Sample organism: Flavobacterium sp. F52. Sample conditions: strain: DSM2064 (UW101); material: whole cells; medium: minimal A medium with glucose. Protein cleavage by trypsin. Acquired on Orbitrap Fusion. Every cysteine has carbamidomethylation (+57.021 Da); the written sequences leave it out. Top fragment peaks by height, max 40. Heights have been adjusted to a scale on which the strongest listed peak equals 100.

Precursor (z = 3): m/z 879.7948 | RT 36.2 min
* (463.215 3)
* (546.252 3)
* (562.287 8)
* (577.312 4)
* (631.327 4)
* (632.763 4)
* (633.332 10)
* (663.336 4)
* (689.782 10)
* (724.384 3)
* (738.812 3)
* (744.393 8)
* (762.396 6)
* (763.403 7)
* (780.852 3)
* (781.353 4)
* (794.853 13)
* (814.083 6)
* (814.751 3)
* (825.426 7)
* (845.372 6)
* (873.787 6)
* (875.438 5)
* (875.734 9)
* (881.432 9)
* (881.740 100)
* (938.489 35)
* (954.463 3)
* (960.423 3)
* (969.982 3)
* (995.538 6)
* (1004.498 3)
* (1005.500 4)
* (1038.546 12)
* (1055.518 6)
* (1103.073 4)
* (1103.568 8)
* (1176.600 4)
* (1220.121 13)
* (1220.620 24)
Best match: VVSFESLPSTTTKPVESVQVNFNK
Match probability: 60%
Next best: another sequence or form, 40%
Neutral mass: 2636.363 Da
What each peak is:
* (463.215 3) (internal VSFE)
* (546.252 3) (unknown)
* (562.287 8) (b5)
* (577.312 4) (unknown)
* (631.327 4) (unknown)
* (632.763 4) (unknown)
* (633.332 10) (unknown)
* (663.336 4) (unknown)
* (689.782 10) (unknown)
* (724.384 3) (unknown)
* (738.812 3) (unknown)
* (744.393 8) (b7-H2O)
* (762.396 6) (b7)
* (763.403 7) (unknown)
* (780.852 3) (unknown)
* (781.353 4) (unknown)
* (794.853 13) (unknown)
* (814.083 6) (unknown)
* (814.751 3) (unknown)
* (825.426 7) (unknown)
* (845.372 6) (unknown)
* (873.787 6) (precursor-H2O(3+))
* (875.438 5) (unknown)
* (875.734 9) (unknown)
* (881.432 9) (y16-NH3(2+))
* (881.740 100) (unknown)
* (938.489 35) (y17(2+))
* (954.463 3) (unknown)
* (960.423 3) (unknown)
* (969.982 3) (unknown)
* (995.538 6) (unknown)
* (1004.498 3) (unknown)
* (1005.500 4) (unknown)
* (1038.546 12) (y19(2+))
* (1055.518 6) (unknown)
* (1103.073 4) (y20(2+))
* (1103.568 8) (y20(2+) isotope)
* (1176.600 4) (y21(2+))
* (1220.121 13) (y22(2+))
* (1220.620 24) (y22(2+) isotope)